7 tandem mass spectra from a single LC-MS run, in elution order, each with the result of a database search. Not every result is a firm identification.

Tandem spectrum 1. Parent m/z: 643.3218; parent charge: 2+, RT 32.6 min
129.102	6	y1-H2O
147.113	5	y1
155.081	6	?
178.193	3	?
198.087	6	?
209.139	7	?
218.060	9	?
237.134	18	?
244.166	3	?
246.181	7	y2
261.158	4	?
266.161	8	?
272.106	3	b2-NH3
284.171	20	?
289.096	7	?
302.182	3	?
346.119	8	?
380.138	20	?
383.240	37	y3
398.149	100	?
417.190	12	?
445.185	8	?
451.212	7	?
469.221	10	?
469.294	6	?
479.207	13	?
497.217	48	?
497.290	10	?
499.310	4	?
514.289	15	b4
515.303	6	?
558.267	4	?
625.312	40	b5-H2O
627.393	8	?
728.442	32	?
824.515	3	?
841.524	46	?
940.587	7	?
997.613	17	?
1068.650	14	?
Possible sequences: {"KC[+57.0215]KPEEMHVK": "90%"}
Modifications: carbamidomethylation on C2 | Formula: C54H92N16O16S2 | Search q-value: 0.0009

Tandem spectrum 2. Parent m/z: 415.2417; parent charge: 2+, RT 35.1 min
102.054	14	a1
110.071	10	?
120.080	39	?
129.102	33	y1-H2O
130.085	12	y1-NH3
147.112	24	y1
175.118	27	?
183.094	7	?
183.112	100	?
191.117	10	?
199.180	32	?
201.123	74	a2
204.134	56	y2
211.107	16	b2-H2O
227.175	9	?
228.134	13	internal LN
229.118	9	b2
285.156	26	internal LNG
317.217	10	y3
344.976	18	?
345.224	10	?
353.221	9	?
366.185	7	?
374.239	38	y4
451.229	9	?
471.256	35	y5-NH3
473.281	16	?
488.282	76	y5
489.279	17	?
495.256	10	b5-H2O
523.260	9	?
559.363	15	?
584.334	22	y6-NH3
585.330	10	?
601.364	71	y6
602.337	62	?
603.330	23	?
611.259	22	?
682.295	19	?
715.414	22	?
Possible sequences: {"EVLNGLGK": "99%"}
Modifications: none | Formula: C36H64N10O12 | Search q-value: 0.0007

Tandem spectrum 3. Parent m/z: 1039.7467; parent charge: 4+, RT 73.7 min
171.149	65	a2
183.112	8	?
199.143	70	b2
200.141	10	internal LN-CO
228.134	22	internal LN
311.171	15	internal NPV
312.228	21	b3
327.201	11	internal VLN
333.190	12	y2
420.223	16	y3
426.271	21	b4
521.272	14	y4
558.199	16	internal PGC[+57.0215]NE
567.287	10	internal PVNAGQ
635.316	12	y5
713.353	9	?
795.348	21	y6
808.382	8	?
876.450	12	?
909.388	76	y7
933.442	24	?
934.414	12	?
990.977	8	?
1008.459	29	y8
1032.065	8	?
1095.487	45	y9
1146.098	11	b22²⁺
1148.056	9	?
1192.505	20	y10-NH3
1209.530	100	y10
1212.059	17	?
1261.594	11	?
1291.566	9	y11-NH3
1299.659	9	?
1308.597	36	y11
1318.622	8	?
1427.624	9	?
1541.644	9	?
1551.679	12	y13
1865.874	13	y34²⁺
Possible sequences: {"VVLNPVNAGQPLHASSHQLVDNPGC[+57.0215]NEVNSVNC[+57.0215]NTSWK": "90%"}
Modifications: carbamidomethylation on C25 and carbamidomethylation on C33 | Formula: C175H275N55O59S2 | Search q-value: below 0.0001

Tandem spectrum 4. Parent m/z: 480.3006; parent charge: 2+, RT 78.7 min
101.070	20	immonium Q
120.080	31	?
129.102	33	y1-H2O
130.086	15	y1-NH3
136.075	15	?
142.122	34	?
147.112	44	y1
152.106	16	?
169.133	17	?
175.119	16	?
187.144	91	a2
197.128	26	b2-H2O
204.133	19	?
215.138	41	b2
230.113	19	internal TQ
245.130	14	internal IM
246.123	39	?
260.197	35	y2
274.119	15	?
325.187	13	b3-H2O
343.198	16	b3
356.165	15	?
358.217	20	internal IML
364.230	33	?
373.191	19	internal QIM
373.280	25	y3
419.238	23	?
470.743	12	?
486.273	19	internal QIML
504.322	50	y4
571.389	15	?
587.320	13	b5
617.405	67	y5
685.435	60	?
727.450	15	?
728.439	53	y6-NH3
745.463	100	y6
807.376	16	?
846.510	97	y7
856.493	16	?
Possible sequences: {"LTQIMLLK": "98%"}
Modifications: none | Formula: C44H82N10O11S | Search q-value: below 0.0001

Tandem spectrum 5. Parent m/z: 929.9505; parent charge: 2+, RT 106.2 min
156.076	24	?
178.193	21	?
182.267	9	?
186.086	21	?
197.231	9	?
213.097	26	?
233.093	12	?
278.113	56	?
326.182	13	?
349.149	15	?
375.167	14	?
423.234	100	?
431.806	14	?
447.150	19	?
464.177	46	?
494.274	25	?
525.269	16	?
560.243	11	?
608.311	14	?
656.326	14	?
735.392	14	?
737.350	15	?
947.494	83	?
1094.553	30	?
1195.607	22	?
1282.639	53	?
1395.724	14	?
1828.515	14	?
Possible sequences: unassigned

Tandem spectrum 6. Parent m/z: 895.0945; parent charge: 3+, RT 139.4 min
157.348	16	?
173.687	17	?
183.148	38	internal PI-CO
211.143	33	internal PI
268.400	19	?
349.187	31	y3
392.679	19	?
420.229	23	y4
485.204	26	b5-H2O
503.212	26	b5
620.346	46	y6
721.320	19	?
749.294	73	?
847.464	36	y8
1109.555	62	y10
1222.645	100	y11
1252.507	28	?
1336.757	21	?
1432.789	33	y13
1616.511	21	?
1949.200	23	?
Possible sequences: {"QDSTAPSSTSSSDPILDFNISLAMAK": "90%"}
Modifications: none | Formula: C113H183N29O44S | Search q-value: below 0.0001

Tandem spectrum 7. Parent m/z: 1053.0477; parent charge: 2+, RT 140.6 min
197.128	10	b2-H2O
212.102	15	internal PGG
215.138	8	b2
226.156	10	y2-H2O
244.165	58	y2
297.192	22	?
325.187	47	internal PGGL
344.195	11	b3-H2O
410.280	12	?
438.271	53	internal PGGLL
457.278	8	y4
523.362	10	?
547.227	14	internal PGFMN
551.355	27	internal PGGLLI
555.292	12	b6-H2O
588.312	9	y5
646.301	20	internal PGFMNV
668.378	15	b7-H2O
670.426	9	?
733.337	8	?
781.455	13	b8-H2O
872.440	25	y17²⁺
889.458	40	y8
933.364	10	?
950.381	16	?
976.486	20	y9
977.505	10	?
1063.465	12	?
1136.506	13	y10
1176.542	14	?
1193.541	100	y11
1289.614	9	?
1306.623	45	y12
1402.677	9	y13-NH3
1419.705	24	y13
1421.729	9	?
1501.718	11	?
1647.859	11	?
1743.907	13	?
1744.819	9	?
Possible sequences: {"LTFPGGLLIGC[+57.0215]SPGFMNVPK": "99%"}
Modifications: carbamidomethylation on C11 | Formula: C97H153N23O25S2 | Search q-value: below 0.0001

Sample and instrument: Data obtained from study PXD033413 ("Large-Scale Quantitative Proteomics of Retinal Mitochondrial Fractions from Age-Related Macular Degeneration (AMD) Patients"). organism=Homo sapiens. Protease used: trypsin. Data were collected on Orbitrap Fusion Lumos.